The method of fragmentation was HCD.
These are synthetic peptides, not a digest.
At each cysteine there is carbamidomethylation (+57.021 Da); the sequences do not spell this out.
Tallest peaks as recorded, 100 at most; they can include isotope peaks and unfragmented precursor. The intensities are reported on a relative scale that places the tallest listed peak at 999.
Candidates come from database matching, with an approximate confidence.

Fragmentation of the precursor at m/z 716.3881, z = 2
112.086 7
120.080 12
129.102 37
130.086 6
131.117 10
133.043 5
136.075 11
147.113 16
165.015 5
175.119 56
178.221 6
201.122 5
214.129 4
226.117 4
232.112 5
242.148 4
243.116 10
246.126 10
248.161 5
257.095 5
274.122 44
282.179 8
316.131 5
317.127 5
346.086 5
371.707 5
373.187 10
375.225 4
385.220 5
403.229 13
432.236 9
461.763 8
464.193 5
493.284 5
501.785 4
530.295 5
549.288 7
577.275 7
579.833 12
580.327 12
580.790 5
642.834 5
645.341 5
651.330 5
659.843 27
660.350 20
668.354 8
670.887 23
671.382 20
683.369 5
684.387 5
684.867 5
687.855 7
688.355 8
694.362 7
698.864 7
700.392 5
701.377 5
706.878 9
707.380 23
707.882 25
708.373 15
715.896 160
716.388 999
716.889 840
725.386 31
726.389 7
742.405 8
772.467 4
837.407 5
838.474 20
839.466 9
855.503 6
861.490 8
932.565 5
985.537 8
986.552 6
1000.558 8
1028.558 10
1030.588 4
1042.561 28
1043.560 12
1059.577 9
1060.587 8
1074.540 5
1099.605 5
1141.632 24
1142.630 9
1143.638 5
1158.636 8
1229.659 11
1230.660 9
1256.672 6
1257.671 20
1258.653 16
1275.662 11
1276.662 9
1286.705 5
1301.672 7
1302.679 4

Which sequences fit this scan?
ICVGFLGPRWAR
Conf.: 0.99

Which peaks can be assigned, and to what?
112.09 -> Imm-R-17 | 120.08 -> Imm-F | 133.04 -> Imm-C(cam) | 175.12 -> y1 | 246.13 -> a2 | 274.12 -> b2 | 317.13 -> int. CVG | 371.71 -> y6^2 | 373.19 -> b3 | 432.24 -> y3 | 464.19 -> int. CVGF | 501.79 -> y8^2 | 530.30 -> y9^2 | 549.29 -> a5 | 577.28 -> b5 | 579.83 -> y10^2 | 651.33 -> y11-17^2 | 659.84 -> y11^2 | 660.35 -> y11^2+i | 668.35 -> y5-17 | 707.38 -> p-18^2 | 707.88 -> p-17^2 | 716.39 -> p^2 | 716.89 -> p^2+i | 725.39 -> y6-17 | 726.39 -> y6-17+i | 742.41 -> y6 | 838.47 -> y7-17 | 855.50 -> y7 | 985.54 -> y8-17 | 1000.56 -> b9 | 1042.56 -> y9-17 | 1043.56 -> y9-17+i | 1059.58 -> y9 | 1060.59 -> y9+i | 1141.63 -> y10-17 | 1142.63 -> y10-17+i | 1143.64 -> y10-17+2i | 1158.64 -> y10 | 1229.66 -> a11 | 1230.66 -> a11+i | 1257.67 -> b11 | 1301.67 -> y11-17 | 1302.68 -> y11-17+i